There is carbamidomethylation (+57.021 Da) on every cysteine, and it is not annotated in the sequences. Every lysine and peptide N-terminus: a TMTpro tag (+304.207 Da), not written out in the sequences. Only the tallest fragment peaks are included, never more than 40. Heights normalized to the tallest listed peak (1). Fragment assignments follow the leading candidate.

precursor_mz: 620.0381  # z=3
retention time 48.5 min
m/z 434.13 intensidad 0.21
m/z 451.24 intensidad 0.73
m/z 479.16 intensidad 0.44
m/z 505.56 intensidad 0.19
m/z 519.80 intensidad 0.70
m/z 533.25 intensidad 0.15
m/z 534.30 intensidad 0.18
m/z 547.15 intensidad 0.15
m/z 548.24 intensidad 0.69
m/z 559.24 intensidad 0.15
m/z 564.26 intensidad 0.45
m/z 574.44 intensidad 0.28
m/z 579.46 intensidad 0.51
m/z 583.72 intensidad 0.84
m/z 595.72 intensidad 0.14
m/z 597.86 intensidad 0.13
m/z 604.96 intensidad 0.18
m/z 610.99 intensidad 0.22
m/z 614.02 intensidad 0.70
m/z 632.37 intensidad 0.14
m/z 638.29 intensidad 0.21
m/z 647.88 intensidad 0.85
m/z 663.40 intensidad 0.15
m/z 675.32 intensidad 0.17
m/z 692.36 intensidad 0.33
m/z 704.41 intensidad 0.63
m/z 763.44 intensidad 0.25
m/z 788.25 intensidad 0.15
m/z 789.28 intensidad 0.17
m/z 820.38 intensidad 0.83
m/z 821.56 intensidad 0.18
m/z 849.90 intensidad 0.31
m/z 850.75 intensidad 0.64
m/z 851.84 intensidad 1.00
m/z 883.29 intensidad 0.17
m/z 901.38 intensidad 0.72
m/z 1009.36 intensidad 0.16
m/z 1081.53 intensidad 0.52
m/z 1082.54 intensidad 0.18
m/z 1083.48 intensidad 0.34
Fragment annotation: {"451.24": "y1 +K", "564.26": "y2 +L", "692.36": "y3 +Q", "763.44": "y4 +A", "820.38": "y5 +G", "479.16": "y6(2+) +H", "579.46": "y8(2+) +SL", "663.40": "y10(2+) +PA", "434.13": "b1 +E", "533.25": "b2 +V", "788.25": "b5 +PAS", "901.38": "b6 +L", "519.80": "b7(2+) +H", "548.24": "b8(2+) +G", "583.72": "b9(2+) +A", "647.88": "b10(2+) +Q", "704.41": "b11(2+) +L", "675.32": "y3-NH3", "614.02": "precursor-H2O(3+)", "821.56": "y5+i"}
Candidates, best first:
1. EVPASLHGAQLK | 99%
Explained intensity: 64%
Bonds covered: 10 of 11
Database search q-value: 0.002
From protein: Obscurin (OBSCN, Q5VST9)
Location: 672-683
Taxon: Homo sapiens
Precursor neutral mass: 1857.092 Da
Stretches of unproven order: P3-A4

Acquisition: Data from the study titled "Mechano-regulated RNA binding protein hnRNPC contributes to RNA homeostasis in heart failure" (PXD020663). Taxonomy: Homo sapiens. The proteins underwent trypsin digestion. Acquisition: CID on Orbitrap Fusion Lumos. Fragment masses are of low resolution, good to about 0.5 m/z.